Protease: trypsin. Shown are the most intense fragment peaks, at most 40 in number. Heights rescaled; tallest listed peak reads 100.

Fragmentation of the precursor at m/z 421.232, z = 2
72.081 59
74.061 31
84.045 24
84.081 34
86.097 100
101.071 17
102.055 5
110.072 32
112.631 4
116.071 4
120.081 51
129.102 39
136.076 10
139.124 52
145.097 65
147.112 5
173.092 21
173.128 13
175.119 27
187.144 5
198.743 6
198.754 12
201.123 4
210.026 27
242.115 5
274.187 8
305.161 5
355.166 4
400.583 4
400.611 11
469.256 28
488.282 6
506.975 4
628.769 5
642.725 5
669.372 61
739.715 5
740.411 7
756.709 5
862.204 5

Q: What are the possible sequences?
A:
1. TASIFFR [98%]

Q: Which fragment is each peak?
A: 175.119 y1, 469.256 y3, 669.372 y5, 740.411 y6, 173.092 b2, 305.161 y2-NH3, 242.115 b3-H2O, 74.061 a1, 145.097 a2, 173.128 SI-CO internal, 201.123 SI internal, 86.097 imm L/I, 120.081 imm F

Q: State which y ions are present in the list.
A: y1, y3, y5 and y6.

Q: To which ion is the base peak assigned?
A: Assignment for m/z 86.097: imm L/I, i.e. the immonium ion of leucine or isoleucine.

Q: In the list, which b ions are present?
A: b2.

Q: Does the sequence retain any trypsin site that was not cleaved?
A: Missed sites: 0.